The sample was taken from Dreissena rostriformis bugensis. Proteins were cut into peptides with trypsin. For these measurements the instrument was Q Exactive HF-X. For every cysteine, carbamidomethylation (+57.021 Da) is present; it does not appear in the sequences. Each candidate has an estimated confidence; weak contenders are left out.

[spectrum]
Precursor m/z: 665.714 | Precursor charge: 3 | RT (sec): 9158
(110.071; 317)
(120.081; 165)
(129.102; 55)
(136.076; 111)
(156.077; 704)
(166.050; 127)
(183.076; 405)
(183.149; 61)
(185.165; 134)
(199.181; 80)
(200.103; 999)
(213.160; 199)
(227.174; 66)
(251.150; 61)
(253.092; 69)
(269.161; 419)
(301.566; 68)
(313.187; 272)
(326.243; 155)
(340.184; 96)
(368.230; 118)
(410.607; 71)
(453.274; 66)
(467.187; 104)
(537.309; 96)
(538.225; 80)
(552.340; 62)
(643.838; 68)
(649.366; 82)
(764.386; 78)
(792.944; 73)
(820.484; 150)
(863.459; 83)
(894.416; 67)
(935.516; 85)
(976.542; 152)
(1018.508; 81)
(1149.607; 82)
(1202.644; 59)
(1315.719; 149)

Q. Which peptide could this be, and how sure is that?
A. AQLVIIAHDVDPLELVLH
Certainty: confident
Could also be: -

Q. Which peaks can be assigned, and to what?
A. {"200.103": "b2", "156.077": "y1", "269.161": "y2", "183.076": "b2-17", "110.071": "immonium H", "313.187": "b3", "213.160": "int. LV", "326.243": "int. LVI", "820.484": "y7", "185.165": "int. LV-28", "368.230": "y3", "467.187": "int. HDVD", "340.184": "int. PLE", "935.516": "y8", "1149.607": "y10", "199.181": "int. II-28", "253.092": "int. HD", "643.838": "y11^2", "227.174": "int. II", "453.274": "int. PLEL", "552.340": "int. PLELV", "251.150": "y2-18"}

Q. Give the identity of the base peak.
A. The ion observed at m/z 200.103 is b2. It represents the first 2 residues (AQ), charge 1+.

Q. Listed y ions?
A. y1, y2, y3, y7, y8, y10 and y11.

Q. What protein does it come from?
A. 60S ribosomal protein L7a (DPMN_156138, A0A9D4J7A4, Dreissena polymorpha), residues 152 to 169.